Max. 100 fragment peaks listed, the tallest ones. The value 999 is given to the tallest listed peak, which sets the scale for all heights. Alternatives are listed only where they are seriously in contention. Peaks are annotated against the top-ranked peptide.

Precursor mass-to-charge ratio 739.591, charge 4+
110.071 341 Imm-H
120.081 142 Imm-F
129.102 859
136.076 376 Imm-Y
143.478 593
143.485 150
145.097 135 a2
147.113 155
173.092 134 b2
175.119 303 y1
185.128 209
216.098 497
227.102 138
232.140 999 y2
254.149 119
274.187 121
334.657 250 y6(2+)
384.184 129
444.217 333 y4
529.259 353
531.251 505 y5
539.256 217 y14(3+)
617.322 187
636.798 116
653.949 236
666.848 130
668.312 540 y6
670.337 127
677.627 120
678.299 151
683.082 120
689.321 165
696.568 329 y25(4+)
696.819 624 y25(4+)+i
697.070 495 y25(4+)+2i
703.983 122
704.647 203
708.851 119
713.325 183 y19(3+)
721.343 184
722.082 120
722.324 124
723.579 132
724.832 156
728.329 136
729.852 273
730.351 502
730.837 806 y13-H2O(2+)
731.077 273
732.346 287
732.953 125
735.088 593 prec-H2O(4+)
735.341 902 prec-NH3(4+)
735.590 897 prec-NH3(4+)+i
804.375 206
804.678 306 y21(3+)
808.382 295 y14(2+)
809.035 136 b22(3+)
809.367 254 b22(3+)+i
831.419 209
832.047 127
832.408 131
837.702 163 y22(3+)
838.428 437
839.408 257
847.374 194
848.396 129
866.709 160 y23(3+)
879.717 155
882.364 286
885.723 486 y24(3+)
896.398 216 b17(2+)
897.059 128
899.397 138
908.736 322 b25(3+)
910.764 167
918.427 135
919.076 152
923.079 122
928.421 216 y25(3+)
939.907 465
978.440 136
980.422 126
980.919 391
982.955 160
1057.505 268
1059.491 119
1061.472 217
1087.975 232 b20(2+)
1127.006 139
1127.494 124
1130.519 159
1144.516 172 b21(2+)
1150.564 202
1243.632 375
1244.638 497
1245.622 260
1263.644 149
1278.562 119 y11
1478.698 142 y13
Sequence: ATKGSVC(+57.02)NSSNSFHSLNYYGIHSPDGR 0.99
Modifications: carbamidomethylation on C7; Elemental formula: C125H187N39O43S; Cleavages seen: 16 of 26; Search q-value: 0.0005; Protein: Condensin complex subunit dpy-26 (dpy-26, G5EGE9); Location: 271-297; Protein's organism: Caenorhabditis elegans; Order taken from the database: A1-T2, C7-N8, S9-F13, S15-L16, Y18-G20, P24-D25

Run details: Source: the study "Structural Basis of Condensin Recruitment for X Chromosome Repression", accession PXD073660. Taxon: Caenorhabditis elegans. Sample details: treatment: BS3 cross-linking; dose: 0.5 mM BS3; extract: in-gel trypsin digest of cross-linked bands. The digesting enzyme was trypsin. Measured on Orbitrap Ascend.